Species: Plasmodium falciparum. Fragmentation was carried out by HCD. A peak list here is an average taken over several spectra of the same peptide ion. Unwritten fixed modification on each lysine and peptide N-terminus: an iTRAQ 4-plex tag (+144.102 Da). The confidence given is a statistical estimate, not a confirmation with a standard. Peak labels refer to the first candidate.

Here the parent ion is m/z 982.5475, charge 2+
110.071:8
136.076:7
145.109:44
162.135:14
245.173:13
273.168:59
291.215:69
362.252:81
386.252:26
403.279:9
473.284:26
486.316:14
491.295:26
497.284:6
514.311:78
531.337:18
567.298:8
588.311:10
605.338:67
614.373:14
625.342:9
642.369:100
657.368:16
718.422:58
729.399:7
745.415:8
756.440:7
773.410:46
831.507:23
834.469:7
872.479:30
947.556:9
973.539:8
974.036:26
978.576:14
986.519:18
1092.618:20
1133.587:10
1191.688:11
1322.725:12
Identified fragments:
* 291.215 = y1
* 362.252 = y2
* 491.295 = y3
* 605.338 = y4
* 718.422 = y5
* 831.507 = y6
* 978.576 = y7
* 1092.618 = y8
* 1191.688 = y9
* 1322.725 = y10
* 273.168 = b1
* 386.252 = b2
* 514.311 = b3
* 642.369 = b4
* 773.410 = b5
* 872.479 = b6
* 986.519 = b7
* 1133.587 = b8
* 473.284 = y3-H2O
* 588.311 = y4-NH3
* 497.284 = b3-NH3
* 625.342 = b4-NH3
* 245.173 = a1
* 486.316 = a3
* 614.373 = a4
* 745.415 = a5
* 973.539 = precursor-H2O++
* 974.036 = precursor-NH3++
* 145.109 = whole tag
Candidate: QIQQMVNFILNEAK, 99%
PTMs: only the fixed ones
Order taken from the database: none